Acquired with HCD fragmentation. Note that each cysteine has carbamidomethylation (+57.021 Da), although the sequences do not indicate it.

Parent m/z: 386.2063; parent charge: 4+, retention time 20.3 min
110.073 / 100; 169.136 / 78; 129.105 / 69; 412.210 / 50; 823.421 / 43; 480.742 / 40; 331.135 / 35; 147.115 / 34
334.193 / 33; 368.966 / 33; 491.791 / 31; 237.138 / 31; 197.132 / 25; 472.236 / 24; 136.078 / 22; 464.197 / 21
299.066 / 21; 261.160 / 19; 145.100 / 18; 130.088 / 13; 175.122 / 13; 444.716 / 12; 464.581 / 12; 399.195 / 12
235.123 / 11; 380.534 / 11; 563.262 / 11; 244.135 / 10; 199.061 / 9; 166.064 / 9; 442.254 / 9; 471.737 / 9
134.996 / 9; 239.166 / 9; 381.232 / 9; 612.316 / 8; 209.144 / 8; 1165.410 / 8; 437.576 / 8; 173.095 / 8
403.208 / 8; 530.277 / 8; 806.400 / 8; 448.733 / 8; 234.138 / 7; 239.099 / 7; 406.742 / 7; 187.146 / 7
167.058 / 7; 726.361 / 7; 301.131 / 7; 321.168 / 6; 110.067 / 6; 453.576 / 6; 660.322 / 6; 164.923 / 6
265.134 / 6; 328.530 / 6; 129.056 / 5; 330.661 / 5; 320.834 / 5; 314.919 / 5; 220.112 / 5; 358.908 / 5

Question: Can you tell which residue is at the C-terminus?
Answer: Lysine (K).

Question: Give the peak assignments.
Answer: 110.073 [imm(H)]; 129.105 [y1-H2O]; 130.088 [y1-NH3]; 147.115 [y1]; 244.135 [y2-NH3]; 261.160 [y2]; 320.834 [y8+++]; 321.168 [y8+++ isotope]; 334.193 [internal-PVH]; 403.208 [y7-H2O++]; 412.210 [y7++]; 464.197 [internal-HPND]; 471.737 [y8-H2O++]; 472.236 [y8-NH3++]; 480.742 [y8++]; 530.277 [y9++]; 563.262 [internal-PNDHV]; 612.316 [y5]; 660.322 [internal-PVHPND]; 726.361 [y6]; 806.400 [y7-NH3]; 823.421 [y7]

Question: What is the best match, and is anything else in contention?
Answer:
- GSKIPVHPNDHVNK (prob. 0.99)

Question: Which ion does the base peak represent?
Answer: The ion at m/z 110.073 is imm(H), corresponding to the immonium ion of histidine.